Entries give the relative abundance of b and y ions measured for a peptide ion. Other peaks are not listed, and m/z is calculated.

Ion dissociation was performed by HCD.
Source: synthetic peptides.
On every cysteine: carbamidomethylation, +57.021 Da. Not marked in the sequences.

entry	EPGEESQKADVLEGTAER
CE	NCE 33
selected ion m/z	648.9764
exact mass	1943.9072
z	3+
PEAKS
662.310: 1.00 = y6,
533.268: 0.86 = y5,
775.394: 0.53 = y7,
989.490: 0.17 = y9,
1060.527: 0.16 = y10,
175.119: 0.15 = y1,
874.463: 0.14 = y8,
859.913: 0.12 = y16(2+),
476.246: 0.09 = y4,
375.199: 0.08 = y3,
594.815: 0.08 = y11(2+),
702.360: 0.07 = y13(2+),
304.162: 0.06 = y2,
766.881: 0.06 = y14(2+),
1188.622: 0.04 = y11,
388.201: 0.03 = y7(2+),
831.402: 0.02 = y15(2+)
END

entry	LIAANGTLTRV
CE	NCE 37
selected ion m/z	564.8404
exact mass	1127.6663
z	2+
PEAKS
902.505: 1.00 = y9,
227.175: 0.48 = b2,
831.468: 0.34 = y8,
760.431: 0.32 = y7,
646.388: 0.23 = y6,
298.213: 0.18 = b3,
488.319: 0.10 = y4,
589.367: 0.07 = y5,
375.235: 0.06 = y3,
1015.589: 0.05 = y10,
274.187: 0.03 = y2,
369.250: 0.01 = b4
END

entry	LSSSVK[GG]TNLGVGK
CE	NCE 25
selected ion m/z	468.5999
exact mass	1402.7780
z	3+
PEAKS
645.854: 1.00 = y12(2+),
602.338: 0.80 = y11(2+),
688.399: 0.65 = y7,
360.224: 0.60 = y4,
201.123: 0.47 = b2,
204.134: 0.44 = y2,
465.772: 0.39 = y8(2+),
515.306: 0.36 = y9(2+),
558.822: 0.32 = y10(2+),
587.351: 0.31 = y6,
930.537: 0.29 = y8,
473.308: 0.28 = y5,
303.203: 0.09 = y3,
147.113: 0.07 = y1,
716.394: 0.04 = b6,
1029.605: 0.04 = y9,
344.703: 0.03 = y7(2+),
375.187: 0.03 = b4,
522.788: 0.02 = b9(2+),
629.344: 0.02 = b12(2+),
1116.637: 0.02 = y10,
237.158: 0.01 = y5(2+),
288.155: 0.01 = b3,
358.701: 0.01 = b6(2+),
817.441: 0.01 = b7
END

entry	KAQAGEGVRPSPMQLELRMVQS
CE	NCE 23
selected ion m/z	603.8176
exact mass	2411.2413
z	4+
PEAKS
727.054: 1.00 = b20(3+),
769.740: 0.65 = b21(3+),
719.367: 0.50 = b14(2+),
655.338: 0.43 = b13(2+),
694.031: 0.22 = b19(3+),
106.050: 0.20 = y1,
541.291: 0.20 = b11(2+),
234.108: 0.12 = y2,
479.914: 0.12 = b14(3+),
733.403: 0.12 = y6,
775.909: 0.12 = b15(2+),
650.351: 0.10 = b18(3+),
862.445: 0.10 = y7,
393.547: 0.08 = b12(3+),
488.268: 0.08 = y8(2+),
840.430: 0.08 = b16(2+),
975.529: 0.08 = y8,
517.608: 0.05 = b15(3+),
560.623: 0.05 = b16(3+),
620.318: 0.05 = y5,
437.228: 0.02 = b13(3+)
END

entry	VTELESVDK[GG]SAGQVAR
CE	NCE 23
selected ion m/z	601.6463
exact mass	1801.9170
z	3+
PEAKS
801.908: 1.00 = y14(2+),
601.342: 0.90 = y6,
852.432: 0.58 = y15(2+),
737.386: 0.43 = y13(2+),
530.305: 0.36 = y5,
680.844: 0.35 = y12(2+),
601.799: 0.34 = b10(2+),
201.123: 0.33 = b2,
616.323: 0.27 = y11(2+),
688.374: 0.21 = y7,
523.273: 0.15 = y9(2+),
330.166: 0.11 = b3,
465.759: 0.09 = y8(2+),
443.250: 0.08 = b4,
572.293: 0.08 = b5,
572.807: 0.08 = y10(2+),
246.156: 0.06 = y2,
345.224: 0.06 = y3,
1045.538: 0.06 = y9,
473.283: 0.04 = y4,
175.119: 0.03 = y1,
558.283: 0.03 = b9(2+),
659.325: 0.03 = b6,
758.393: 0.03 = b7,
873.420: 0.03 = b8,
930.512: 0.03 = y8,
1231.639: 0.03 = y11,
637.317: 0.02 = b11(2+),
301.174: 0.01 = y6(2+),
344.690: 0.01 = y7(2+),
1115.558: 0.01 = b9
END

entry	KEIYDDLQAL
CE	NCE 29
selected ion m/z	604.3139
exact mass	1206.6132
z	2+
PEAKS
764.346: 1.00 = b6,
1005.489: 0.76 = b8,
203.139: 0.74 = y2,
877.430: 0.63 = b7,
132.102: 0.50 = y1,
1076.526: 0.26 = b9,
371.229: 0.19 = b3,
649.319: 0.14 = b5,
534.292: 0.11 = b4,
439.219: 0.09 = b7(2+),
538.767: 0.08 = b9(2+),
331.198: 0.06 = y3,
258.145: 0.05 = b2,
503.248: 0.05 = b8(2+),
382.677: 0.03 = b6(2+)
END

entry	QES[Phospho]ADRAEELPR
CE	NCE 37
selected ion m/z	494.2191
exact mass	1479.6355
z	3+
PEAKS
272.172: 1.00 = y2,
493.257: 0.67 = y8(2+),
175.119: 0.58 = y1,
385.256: 0.52 = y3,
435.743: 0.52 = y7(2+),
514.298: 0.43 = y4,
258.108: 0.38 = b2,
528.775: 0.38 = y9(2+),
714.378: 0.27 = y6,
643.341: 0.22 = y5,
136.589: 0.05 = y2(2+)
END

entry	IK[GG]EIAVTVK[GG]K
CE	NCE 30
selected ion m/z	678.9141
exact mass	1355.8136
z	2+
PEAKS
1001.599: 1.00 = y8,
759.472: 0.54 = y6,
622.372: 0.46 = y9(2+),
872.556: 0.44 = y7,
389.251: 0.38 = y2,
589.367: 0.35 = y4,
485.272: 0.33 = b3,
688.435: 0.22 = y5,
356.229: 0.21 = b2,
598.356: 0.14 = b4,
488.319: 0.12 = y3,
768.461: 0.12 = b6,
669.393: 0.09 = b5,
147.113: 0.08 = y1,
869.509: 0.06 = b7,
968.578: 0.06 = b8,
1210.715: 0.06 = b9,
1243.737: 0.04 = y9
END

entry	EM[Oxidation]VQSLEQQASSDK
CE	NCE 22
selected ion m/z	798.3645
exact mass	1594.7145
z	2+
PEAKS
1092.517: 1.00 = y10,
892.401: 0.93 = y8,
436.204: 0.47 = y4,
763.358: 0.47 = y7,
1220.575: 0.47 = y11,
1005.485: 0.40 = y9,
277.085: 0.33 = b2,
507.241: 0.33 = y5,
1319.644: 0.33 = y12,
349.172: 0.27 = y3,
376.154: 0.27 = b3,
635.299: 0.27 = y6,
660.326: 0.27 = y12(2+),
504.212: 0.20 = b4,
610.791: 0.20 = y11(2+),
704.328: 0.13 = b6,
833.371: 0.13 = b7,
262.140: 0.07 = y2,
591.244: 0.07 = b5,
1089.488: 0.07 = b9,
1160.525: 0.07 = b10
END

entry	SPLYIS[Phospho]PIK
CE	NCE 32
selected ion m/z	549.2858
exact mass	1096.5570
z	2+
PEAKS
147.113: 1.00 = y1,
913.479: 0.90 = y7,
185.092: 0.77 = b2,
800.395: 0.75 = y6,
505.770: 0.52 = y8(2+),
298.176: 0.32 = b3,
357.250: 0.31 = y3,
637.332: 0.21 = y5,
461.239: 0.13 = b4,
260.197: 0.11 = y2
END

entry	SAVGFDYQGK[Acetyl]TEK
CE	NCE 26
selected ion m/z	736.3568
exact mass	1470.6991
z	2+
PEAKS
1214.569: 1.00 = y10,
1010.479: 0.64 = y8,
657.322: 0.36 = y11(2+),
604.330: 0.35 = y5,
895.452: 0.35 = y7,
1157.547: 0.31 = y9,
159.076: 0.25 = b2,
258.145: 0.22 = b3,
732.389: 0.20 = y6,
377.203: 0.15 = y3,
315.166: 0.14 = b4,
579.277: 0.09 = y9(2+),
1313.637: 0.09 = y11,
607.788: 0.08 = y10(2+),
147.113: 0.07 = y1,
547.309: 0.05 = y4,
276.155: 0.04 = y2,
462.235: 0.04 = b5,
577.262: 0.04 = b6,
1196.558: 0.04 = b11,
740.325: 0.02 = b7,
868.384: 0.02 = b8,
505.743: 0.01 = y8(2+),
692.841: 0.01 = y12(2+)
END

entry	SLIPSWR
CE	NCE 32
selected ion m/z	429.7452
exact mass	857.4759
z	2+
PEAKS
545.283: 1.00 = y4,
201.123: 0.33 = b2,
658.367: 0.15 = y5,
273.145: 0.14 = y4(2+),
175.119: 0.08 = y1,
448.230: 0.08 = y3,
361.198: 0.02 = y2,
314.207: 0.01 = b3
END

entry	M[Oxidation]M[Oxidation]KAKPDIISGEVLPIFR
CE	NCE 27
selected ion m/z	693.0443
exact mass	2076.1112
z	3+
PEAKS
1017.573: 1.00 = y9,
532.324: 0.81 = y4,
930.541: 0.54 = y8,
645.408: 0.52 = y5,
530.780: 0.48 = b9(2+),
474.238: 0.38 = b8(2+),
744.477: 0.35 = y6,
667.328: 0.33 = b12(2+),
716.862: 0.33 = b13(2+),
574.296: 0.23 = b10(2+),
873.519: 0.17 = y7,
1130.657: 0.17 = y10,
773.404: 0.15 = b14(2+),
417.696: 0.12 = b7(2+),
266.666: 0.08 = y4(2+),
295.078: 0.08 = b2,
602.807: 0.08 = b11(2+),
947.469: 0.08 = b8,
494.210: 0.06 = b4,
622.305: 0.06 = b5,
892.027: 0.06 = y16(2+),
1060.553: 0.06 = b9,
175.119: 0.04 = y1,
827.980: 0.04 = y15(2+),
834.385: 0.04 = b7,
322.187: 0.02 = y2,
323.208: 0.02 = y5(2+),
728.414: 0.02 = y13(2+),
1243.741: 0.02 = y11
END